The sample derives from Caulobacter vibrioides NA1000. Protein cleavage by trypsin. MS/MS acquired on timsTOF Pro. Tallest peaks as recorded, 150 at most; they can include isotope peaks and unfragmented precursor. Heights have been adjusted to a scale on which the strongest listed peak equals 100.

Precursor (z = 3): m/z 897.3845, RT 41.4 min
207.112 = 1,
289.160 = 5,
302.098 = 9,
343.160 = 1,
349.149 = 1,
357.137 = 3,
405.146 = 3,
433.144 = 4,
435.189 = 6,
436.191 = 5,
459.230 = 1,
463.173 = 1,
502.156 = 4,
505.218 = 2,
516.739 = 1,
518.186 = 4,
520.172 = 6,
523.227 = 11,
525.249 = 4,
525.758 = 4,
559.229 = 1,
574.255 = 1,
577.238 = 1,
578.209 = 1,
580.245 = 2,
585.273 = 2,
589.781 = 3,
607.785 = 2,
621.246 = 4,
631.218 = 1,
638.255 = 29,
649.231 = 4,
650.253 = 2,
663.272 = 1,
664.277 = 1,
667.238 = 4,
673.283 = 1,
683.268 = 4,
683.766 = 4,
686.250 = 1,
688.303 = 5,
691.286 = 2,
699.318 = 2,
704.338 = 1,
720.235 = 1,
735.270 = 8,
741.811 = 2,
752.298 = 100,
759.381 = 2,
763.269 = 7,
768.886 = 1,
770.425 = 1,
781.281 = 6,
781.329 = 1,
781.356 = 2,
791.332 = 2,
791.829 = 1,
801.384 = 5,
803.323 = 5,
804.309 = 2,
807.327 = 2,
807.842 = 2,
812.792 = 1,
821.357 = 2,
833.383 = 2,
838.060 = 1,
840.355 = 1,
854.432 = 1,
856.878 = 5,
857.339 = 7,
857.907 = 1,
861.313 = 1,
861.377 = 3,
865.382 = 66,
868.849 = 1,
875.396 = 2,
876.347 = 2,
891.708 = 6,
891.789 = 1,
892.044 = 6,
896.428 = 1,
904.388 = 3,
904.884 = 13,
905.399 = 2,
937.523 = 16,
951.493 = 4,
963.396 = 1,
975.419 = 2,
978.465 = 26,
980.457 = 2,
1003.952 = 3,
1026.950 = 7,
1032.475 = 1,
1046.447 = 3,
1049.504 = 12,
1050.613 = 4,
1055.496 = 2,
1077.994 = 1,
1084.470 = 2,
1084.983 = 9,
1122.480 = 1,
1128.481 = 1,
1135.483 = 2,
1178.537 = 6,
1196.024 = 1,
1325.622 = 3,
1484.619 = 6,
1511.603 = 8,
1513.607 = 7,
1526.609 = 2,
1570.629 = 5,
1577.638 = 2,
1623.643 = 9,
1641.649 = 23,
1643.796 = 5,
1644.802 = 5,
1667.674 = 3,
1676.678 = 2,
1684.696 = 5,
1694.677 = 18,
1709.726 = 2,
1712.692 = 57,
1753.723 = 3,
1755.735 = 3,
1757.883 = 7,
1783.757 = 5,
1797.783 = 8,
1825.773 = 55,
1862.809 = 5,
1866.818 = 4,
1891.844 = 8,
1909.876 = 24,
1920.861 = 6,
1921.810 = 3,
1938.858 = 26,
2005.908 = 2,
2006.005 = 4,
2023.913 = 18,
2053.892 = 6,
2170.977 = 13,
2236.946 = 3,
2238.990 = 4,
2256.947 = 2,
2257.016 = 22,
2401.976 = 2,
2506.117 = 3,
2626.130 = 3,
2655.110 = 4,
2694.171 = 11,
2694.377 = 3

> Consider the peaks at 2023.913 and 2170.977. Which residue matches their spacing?
The observed gap, 147.064, agrees with the residue mass of phenylalanine (F), 147.068.

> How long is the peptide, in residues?
The peptide is 24 residues long.

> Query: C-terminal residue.
That is arginine (R).

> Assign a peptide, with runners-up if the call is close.
ADDMSFNPTRDDFEALLNDSM(ox)GGR (firm)

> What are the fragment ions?
752.30 (y(7)), 865.38 (y(8)), 1712.69 (b(15)), 1825.77 (b(16)), 638.26 (y(6)), 1938.86 (b(17)), 978.47 (y(9)), 1909.88 (y(17)), 1641.65 (b(14)), 2023.91 (y(18)), 1694.68 (b(15)-H2O), 904.88 (b(16)-NH3^2), 2170.98 (y(19)), 1049.50 (y(10)), 523.23 (y(5)), 1623.64 (b(14)-H2O), 302.10 (b(3)), 1797.78 (a(16)), 1891.84 (y(17)-H2O), 735.27 (y(7)-NH3), 763.27 (b(7)-H2O), 1026.95 (b(18)^2), 520.17 (b(5)), 892.04 (precursor-NH3^3 13C), 781.28 (b(7)), 1178.54 (y(11)), 891.71 (precursor-NH3^3), 1920.86 (b(17)-H2O), 801.38 (y(8)-CH4SO), 289.16 (y(3)), 1684.70 (a(15)), 688.30 (y(7)-CH4SO), 433.14 (b(4)), 649.23 (b(6)-H2O), 667.24 (b(6)), 683.77 (b(12)^2 13C), 525.25 (y(10)^2), 683.27 (b(12)^2), 502.16 (b(5)-H2O), 904.39 (b(16)-H2O^2), 589.78 (y(11)^2), 1325.62 (y(12)), 1003.95 (y(18)-NH3^2), 2236.95 (b(20)-H2O), 1921.81 (b(17)-NH3), 405.15 (a(4)), 1084.47 (b(19)^2), 2401.98 (b(21)), 1135.48 (b(10)), 505.22 (y(5)-H2O), 2005.91 (y(18)-H2O), 574.26 (y(6)-CH4SO), 343.16 (LND internal), 349.15 (SFN internal), 459.23 (y(5)-CH4SO), 516.74 (y(10)-NH3^2), 861.31 (b(8)-NH3), 1032.48 (y(10)-NH3)

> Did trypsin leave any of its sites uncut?
The sequence shows 1: after R10.

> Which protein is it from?
30S ribosomal protein S1 (CCNA_03702, A0A0H3CCW5), residues 2 to 25.

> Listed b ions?
b3, b4, b5, b6, b7, b10, b12, b14, b15, b16, b17, b18, b19 and b21.

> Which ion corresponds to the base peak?
The peak at m/z 752.298 belongs to y(7), i.e. the last 7 residues (NDSMGGR), charge 1+.